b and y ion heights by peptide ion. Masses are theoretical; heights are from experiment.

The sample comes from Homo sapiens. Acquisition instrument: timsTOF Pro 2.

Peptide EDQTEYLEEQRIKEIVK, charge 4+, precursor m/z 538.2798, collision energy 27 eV
(692.912 10000) <y11^2>
(636.370 9106) <y10^2>
(507.327 9917) <y8^2>
(474.183 7642) <b4>
(246.181 4634) <y2>

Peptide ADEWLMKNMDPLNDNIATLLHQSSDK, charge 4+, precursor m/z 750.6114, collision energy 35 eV
(1234.523 3669) <b10>
(1119.496 2128) <b9>
(1099.574 3457) <y10>
(1028.537 958) <y9>
(988.456 2607) <b8>
(940.971 5264) <y17^2>
(883.458 7021) <y16^2>
(834.931 2925) <y15^2>
(814.405 3882) <y7>
(778.389 7446) <y14^2>
(721.368 6860) <y13^2>
(701.321 10000) <y6>
(663.854 6704) <y12^2>
(617.765 6118) <b10^2>
(615.277 5317) <b5>
(606.833 5532) <y11^2>
(564.262 2874) <y5>
(550.291 5532) <y10^2>
(502.193 2074) <b4>
(436.204 5161) <y4>
(407.706 5796) <y7^2>
(349.172 4946) <y3>
(316.114 6274) <b3>

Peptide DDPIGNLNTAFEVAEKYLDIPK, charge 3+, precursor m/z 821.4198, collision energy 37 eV
(1304.710 2590) <y11>
(1175.667 3938) <y10>
(1116.599 2695) <y20^2>
(1076.599 5439) <y9>
(1068.073 4663) <y19^2>
(1011.531 10000) <y18^2>
(1005.562 6528) <y8>
(983.020 4871) <y17^2>
(940.437 6011) <b9>
(925.999 6216) <y16^2>
(876.519 1140) <y7>
(869.457 4094) <y15^2>
(726.393 6733) <y12^2>
(725.346 3315) <b7>
(612.262 4714) <b6>
(588.337 6841) <y10^2>
(538.803 6582) <y9^2>
(503.284 1140) <y8^2>
(498.219 6011) <b5>
(441.198 4612) <b4>
(357.250 1606) <y3>
(328.114 8965) <b3>
(244.166 5649) <y2>